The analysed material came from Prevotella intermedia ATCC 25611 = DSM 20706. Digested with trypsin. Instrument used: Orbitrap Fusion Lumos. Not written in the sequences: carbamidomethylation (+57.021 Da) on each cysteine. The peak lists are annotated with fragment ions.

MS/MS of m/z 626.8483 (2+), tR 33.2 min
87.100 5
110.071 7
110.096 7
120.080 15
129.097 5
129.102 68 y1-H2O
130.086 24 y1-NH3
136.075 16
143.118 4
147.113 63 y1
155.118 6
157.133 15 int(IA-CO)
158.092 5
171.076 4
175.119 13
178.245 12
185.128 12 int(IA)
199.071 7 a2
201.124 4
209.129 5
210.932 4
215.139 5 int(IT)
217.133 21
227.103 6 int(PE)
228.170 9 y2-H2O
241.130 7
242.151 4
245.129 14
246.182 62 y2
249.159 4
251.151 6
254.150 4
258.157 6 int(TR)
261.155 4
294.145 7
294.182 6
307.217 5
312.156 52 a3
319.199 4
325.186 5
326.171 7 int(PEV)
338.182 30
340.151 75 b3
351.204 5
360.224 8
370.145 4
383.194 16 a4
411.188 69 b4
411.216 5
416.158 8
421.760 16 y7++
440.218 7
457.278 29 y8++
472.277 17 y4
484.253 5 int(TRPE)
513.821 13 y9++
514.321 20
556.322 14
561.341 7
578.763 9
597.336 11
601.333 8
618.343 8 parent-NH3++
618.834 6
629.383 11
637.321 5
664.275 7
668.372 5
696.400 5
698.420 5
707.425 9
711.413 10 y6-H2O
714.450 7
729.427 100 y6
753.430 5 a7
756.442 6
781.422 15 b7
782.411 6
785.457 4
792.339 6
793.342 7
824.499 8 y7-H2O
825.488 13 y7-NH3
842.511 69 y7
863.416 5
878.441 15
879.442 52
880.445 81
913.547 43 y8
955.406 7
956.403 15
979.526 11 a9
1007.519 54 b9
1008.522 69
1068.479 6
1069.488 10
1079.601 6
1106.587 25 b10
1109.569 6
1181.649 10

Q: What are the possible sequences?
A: [Gln->pyro-Glu]-QDIAITRPEVK - 99%

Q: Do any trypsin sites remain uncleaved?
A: No site was missed.

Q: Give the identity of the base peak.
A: Peak m/z 729.427 -> y6: the last 6 residues (TRPEVK), charge 1+.

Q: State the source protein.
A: Aerotolerance regulator BatD (CTM59_10250, A0A2M8TKN8), residues 141 to 151; it is shared, with other genes numbering 9.